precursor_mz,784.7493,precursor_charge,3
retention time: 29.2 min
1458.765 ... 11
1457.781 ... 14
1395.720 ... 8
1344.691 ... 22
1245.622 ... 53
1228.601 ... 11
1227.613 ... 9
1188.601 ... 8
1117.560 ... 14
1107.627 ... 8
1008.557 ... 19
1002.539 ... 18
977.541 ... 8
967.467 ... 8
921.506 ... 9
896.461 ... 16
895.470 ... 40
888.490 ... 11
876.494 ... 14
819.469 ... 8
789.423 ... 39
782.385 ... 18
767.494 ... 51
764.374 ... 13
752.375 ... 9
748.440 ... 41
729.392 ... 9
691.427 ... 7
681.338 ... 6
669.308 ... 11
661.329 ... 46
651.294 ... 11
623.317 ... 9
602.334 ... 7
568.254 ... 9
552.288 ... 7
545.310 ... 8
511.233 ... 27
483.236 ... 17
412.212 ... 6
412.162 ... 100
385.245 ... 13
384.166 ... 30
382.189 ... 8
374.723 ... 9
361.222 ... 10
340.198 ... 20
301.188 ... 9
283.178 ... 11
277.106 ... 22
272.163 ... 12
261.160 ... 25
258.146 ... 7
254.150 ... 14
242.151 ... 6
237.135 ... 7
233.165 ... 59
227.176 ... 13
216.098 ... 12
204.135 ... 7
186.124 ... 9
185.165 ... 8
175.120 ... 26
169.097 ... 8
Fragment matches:
mz,ion
175.120,y1
361.222,y3
661.329,y6
789.423,y7
888.490,y8
1002.539,y9
1117.560,y10
1188.601,y11
1245.622,y12
623.317,y12++
1344.691,y13
1457.781,y14
729.392,y14++
921.506,y18++
412.162,b3
511.233,b4
568.254,b5
669.308,b6
782.385,b7
895.470,b8
1008.557,b9
1107.627,b10
1227.613,y12-H2O
1228.601,y12-NH3
651.294,b6-H2O
764.374,b7-H2O
545.310,b10-H2O++
384.166,a3
483.236,a4
186.124,int KG
227.176,int LI
237.135,int HV
254.150,int GTL-H2O
258.146,int VGT
272.163,int GTL
385.245,int GTLI
Sequences that fit:
1. [Gln->pyro-Glu]-QYHVGTLILVGADNVKGNEVSR, confident, 99%
Mods: cyclisation to pyroglutamate on the N-terminus
Molecular formula: C103H166N30O33
Explained intensity: 63%
Backbone bonds with an ion: 16 of 21
Organism: Nitrospira moscoviensis
Stretches of unproven order: Q1-H3, G17-E19, V20-S21

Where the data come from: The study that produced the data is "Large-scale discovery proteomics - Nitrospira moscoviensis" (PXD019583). The sample under study is from Nitrospira moscoviensis. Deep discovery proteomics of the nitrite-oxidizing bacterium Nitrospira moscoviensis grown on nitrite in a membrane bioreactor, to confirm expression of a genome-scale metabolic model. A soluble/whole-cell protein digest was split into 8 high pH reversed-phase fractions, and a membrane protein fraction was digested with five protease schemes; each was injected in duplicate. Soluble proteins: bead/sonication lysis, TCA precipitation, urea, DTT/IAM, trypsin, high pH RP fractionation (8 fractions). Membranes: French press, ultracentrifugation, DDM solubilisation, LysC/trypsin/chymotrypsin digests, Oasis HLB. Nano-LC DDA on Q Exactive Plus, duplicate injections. Recorded for this sample: strain: M-1; genome: NZ_CP011801.1; material: cells; medium: NOB mineral salts medium with nitrite; setting: membrane bioreactor, steady state; extract: membrane protein fraction (DDM solubilised). Proteins were subjected to digestion with trypsin.